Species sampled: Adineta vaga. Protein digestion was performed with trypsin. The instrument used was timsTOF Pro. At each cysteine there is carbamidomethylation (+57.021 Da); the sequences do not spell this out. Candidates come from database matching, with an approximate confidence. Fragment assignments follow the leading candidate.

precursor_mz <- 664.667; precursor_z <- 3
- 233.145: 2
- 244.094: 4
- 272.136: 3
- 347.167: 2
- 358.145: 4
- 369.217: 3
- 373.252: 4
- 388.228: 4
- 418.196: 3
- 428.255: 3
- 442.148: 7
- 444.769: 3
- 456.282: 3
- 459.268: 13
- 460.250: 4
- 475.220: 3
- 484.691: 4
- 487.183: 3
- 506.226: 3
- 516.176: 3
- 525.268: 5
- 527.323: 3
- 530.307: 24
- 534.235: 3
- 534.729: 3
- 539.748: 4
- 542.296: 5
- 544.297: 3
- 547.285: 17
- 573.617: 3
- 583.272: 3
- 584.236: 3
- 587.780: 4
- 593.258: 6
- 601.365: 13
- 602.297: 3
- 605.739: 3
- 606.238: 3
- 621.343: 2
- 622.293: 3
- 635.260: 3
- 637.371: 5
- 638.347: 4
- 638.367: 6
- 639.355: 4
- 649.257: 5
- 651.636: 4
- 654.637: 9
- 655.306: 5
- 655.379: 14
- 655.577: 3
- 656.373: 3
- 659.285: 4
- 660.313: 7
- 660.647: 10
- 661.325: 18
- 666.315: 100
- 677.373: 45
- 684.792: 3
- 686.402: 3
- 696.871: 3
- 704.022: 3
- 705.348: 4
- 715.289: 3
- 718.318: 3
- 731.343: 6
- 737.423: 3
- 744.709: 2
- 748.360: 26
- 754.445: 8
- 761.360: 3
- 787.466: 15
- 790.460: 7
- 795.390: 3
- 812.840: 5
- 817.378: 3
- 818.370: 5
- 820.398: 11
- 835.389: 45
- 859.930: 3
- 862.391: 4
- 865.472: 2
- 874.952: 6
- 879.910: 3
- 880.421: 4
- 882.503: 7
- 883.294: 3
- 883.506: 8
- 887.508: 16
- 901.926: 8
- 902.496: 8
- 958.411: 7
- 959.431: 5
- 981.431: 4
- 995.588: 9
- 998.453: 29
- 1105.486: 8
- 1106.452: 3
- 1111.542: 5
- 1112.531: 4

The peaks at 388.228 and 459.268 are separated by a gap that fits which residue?
Delta = 71.040; match: alanine (A) (residue mass 71.037).

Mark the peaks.
388.23 → y3 +VNR
459.27 → y4 +A
530.31 → y5 +A
677.37 → y6 +F
790.46 → y7 +L
887.51 → y8 +P
639.36 → y11²⁺ +KDF
696.87 → y12²⁺ +D
874.95 → y15²⁺ +NEI
244.09 → b2 +DQ
487.18 → b4 +NE
715.29 → b6 +ID
958.41 → b8 +KD
1105.49 → b9 +F
272.14 → y2-NH3
593.26 → b10-NH3²⁺
506.23 → int. DKDF

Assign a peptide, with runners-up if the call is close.
- DQNEIDKDFPLFAAVNR (confidence 99%)

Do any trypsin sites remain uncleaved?
Missed cleavages: 1; C-terminal to K7.

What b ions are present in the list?
b2, b4, b6, b8 and b9.